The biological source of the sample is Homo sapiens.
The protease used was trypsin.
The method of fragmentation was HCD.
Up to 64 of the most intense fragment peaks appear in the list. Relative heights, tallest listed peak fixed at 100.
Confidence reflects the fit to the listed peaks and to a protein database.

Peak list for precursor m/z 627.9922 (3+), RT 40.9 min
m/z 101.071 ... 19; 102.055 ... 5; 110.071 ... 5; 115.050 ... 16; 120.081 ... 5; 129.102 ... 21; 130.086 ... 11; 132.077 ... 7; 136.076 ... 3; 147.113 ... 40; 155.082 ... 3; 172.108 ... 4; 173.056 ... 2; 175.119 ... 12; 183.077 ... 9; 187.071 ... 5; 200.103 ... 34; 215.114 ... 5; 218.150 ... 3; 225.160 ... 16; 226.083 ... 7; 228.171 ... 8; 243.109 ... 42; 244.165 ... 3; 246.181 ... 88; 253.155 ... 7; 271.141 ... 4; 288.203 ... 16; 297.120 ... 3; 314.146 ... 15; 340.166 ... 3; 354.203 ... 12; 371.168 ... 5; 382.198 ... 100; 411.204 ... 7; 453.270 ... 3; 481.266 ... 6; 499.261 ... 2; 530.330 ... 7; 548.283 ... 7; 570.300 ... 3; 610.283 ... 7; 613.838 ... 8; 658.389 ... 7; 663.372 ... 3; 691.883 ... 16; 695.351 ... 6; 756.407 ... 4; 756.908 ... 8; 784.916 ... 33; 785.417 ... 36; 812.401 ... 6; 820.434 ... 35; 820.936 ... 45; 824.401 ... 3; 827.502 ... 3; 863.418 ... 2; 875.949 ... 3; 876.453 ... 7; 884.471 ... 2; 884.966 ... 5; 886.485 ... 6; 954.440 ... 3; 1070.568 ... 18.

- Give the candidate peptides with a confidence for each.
  #1 [Carbamyl]-AQAGEGVRPSPMQLELR, firm, 99%

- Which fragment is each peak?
  820.936: y15^2 iso1
243.109: b2
785.417: y14^2 iso1
820.434: y15^2
784.916: y14^2
101.071: Q immonium
1070.568: y9
288.203: y2
115.050: b1
691.883: y12^2
314.146: b3
175.119: y1
613.838: y10^2
530.330: y4
226.083: b2-17
658.389: y5
812.401: b8
886.485: y7
102.055: E immonium
215.114: a2
371.168: b4
884.966: y16^2 iso1
756.407: y13^2
297.120: b3-17
663.372: y11^2
875.949: y16-17^2
884.471: y16^2

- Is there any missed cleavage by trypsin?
  No.